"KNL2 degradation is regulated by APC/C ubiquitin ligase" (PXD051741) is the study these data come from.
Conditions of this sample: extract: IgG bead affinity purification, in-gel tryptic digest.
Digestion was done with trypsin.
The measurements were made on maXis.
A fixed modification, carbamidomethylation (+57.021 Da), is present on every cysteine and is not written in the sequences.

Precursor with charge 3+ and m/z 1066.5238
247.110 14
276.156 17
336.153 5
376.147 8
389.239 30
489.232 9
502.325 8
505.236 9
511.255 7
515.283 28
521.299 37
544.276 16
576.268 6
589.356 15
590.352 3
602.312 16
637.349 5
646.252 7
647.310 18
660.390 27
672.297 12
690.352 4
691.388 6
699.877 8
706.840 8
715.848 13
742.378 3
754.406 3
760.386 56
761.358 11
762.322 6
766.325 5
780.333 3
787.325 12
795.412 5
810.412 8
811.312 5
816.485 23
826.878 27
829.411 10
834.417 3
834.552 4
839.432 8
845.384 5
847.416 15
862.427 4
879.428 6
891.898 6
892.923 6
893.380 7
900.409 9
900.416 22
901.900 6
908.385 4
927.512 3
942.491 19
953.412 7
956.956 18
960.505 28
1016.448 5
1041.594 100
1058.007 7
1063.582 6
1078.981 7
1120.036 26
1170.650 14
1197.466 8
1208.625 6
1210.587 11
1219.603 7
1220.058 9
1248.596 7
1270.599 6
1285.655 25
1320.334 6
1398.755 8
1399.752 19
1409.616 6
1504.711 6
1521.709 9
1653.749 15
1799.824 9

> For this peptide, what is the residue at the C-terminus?
Lysine (K).

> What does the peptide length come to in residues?
Length: 28 residues.

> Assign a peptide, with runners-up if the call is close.
LASPDYLSICQCLMFLDEPQGVASILEK
Reliability: very high, 99%

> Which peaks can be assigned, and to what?
m/z 276.156: y2
m/z 389.239: y3
m/z 489.232: int(PDYL)
m/z 502.325: y4
m/z 521.299: y10(2+)
m/z 576.268: int(PDYLS)
m/z 589.356: y5
m/z 647.310: b6
m/z 660.390: y6
m/z 699.877: y13(2+)
m/z 742.378: b7-H2O
m/z 760.386: b7
m/z 816.485: y8
m/z 829.411: b8-H2O
m/z 847.416: b8
m/z 927.512: y9-NH3
m/z 942.491: b9-H2O
m/z 960.505: b9
m/z 1041.594: y10
m/z 1170.650: y11
m/z 1210.587: y21-H2O(2+)
m/z 1219.603: y21(2+)
m/z 1248.596: b11
m/z 1285.655: y12
m/z 1398.755: y13
m/z 1521.709: b13
m/z 1799.824: b15